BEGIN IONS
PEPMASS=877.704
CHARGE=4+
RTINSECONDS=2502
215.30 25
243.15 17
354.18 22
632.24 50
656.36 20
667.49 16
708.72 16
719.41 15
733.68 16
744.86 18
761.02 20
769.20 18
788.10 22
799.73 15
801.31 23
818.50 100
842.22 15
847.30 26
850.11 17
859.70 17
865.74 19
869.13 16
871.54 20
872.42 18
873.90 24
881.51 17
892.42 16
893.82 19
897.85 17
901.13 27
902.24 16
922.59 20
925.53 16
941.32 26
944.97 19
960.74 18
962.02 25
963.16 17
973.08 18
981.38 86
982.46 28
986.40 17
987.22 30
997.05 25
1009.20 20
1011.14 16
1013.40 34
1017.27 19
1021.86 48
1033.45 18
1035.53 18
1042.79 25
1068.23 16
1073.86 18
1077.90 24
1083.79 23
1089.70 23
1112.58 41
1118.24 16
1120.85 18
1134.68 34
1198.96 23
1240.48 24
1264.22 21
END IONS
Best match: EIQSEQGFKNLITLKLEAPQQMYWNTELR
Confidence in the match: 0.99
Matched intensity: 37% | Backbone bonds with an ion: 10 of 28 | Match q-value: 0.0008 | Precursor neutral mass: 3506.787 Da
Ion assignments:
| m/z | ion |
|---|---|
| 632.24 | y5 |
| 818.50 | y6 |
| 981.38 | y7 |
| 1112.58 | y8 |
| 1240.48 | y9 |
| 243.15 | b2 |
| 744.86 | b13^2 |
| 865.74 | b15^2 |
| 986.40 | b17^2 |
| 1021.86 | b18^2 |
| 1134.68 | b20^2 |
| 1264.22 | b22^2 |
| 801.31 | b14^2 or y6-NH3 |
| 1013.40 | b18-H2O^2 or b18-NH3^2 |
| 982.46 | y7+i |

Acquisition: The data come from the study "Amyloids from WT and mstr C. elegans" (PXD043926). Sample from Caenorhabditis elegans. Sample conditions: strain: N2; genotype: wild type; material: whole worms; time: young adult; extract: amyloid enrichment (water-recovered, NaCl-precipitated insoluble fraction). Enzymatic digestion was performed using trypsin. The measurements used Orbitrap Fusion Lumos as the mass spectrometer and HCD for fragmentation. Expect fragment mass errors of up to 0.5 m/z.